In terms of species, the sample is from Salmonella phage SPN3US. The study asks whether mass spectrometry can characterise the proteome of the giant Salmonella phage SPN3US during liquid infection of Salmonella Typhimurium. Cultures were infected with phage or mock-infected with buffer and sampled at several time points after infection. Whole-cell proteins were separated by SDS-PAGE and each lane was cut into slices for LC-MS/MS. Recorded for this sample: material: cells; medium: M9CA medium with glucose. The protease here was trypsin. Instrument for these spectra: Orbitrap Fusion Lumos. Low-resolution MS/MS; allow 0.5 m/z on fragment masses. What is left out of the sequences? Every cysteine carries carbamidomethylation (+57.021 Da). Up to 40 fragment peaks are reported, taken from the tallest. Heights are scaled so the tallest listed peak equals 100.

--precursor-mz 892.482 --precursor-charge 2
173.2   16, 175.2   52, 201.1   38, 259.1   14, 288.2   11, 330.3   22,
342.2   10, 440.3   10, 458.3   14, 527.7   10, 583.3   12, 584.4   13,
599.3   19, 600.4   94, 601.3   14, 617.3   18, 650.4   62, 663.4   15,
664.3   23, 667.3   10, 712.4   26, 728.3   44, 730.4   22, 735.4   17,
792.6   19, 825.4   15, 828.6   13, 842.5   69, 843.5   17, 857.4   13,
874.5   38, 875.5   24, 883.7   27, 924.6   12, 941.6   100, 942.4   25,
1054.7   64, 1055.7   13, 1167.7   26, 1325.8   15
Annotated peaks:
941.6	y8+
600.4	y5+
842.5	y7+
1054.7	y9+
175.2	y1+
728.3	y6+
201.1	b2+
883.7	precursor-H2O++
1167.7	y10+
712.4	b7-H2O+
330.3	b3+
730.4	b7+
599.3	b6-H2O+
792.6	y14++
617.3	b6+
843.5	b8+
173.2	a2+
825.4	b8-H2O+ or y7-NH3+
1325.8	y12+
663.4	y12++
601.3	y5+ 13C
1055.7	y9+ 13C
857.4	y15++
924.6	y8-NH3+ or b9-H2O+
583.3	y5-NH3+
288.2	y2+
Candidates, best first:
1. AEEEGTLIVNKPQSLR 0.99
Modified residues: none | Monoisotopic mass: 1782.9476 Da | Matched intensity: 74% | Backbone bonds with an ion: 12 of 15 | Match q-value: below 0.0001 | Measured neutral mass: 1782.949 Da